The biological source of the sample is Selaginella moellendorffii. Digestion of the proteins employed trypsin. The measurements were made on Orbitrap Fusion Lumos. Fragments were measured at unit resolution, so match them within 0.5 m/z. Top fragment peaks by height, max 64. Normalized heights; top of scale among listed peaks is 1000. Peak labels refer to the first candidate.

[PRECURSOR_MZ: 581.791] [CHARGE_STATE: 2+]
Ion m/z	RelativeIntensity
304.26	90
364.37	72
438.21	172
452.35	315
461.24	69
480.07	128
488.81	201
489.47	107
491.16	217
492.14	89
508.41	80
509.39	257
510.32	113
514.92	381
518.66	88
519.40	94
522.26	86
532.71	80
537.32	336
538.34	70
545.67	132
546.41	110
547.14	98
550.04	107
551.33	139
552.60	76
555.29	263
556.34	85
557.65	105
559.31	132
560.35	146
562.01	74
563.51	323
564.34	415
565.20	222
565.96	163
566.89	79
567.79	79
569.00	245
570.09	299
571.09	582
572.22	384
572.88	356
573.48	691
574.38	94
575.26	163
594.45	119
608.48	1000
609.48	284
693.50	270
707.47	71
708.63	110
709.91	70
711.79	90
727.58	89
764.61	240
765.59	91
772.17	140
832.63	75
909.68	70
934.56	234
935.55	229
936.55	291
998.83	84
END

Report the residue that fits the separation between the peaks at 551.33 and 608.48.
The gap equals 57.15 and corresponds to glycine (G), which has a residue mass of 57.02.

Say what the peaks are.
y4 at 452.35, y5 +V at 551.33, y6 +G at 608.48, y7 +V at 707.47, y8 +G at 764.61, y10++ +PD at 488.81, b6 at 555.29, b5-H2O at 438.21, b6-H2O at 537.32, b8-H2O at 693.50, parent-H2O++ at 572.88, b6-H2O 13C at 538.34, b6 13C at 556.34, y6 13C at 609.48, y8 13C at 765.59

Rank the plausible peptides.
EGPDGVGVYAAK (near certain)

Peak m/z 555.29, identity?
The ion observed at m/z 555.29 is b6. It represents the first 6 residues (EGPDGV), charge 1+.

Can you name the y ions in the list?
y4, y5, y6, y7, y8 and y10.

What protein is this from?
SET domain-containing protein (SELMODRAFT_138060, D8TEK0), residues 42 to 53; number of other genes with the same peptide: 1.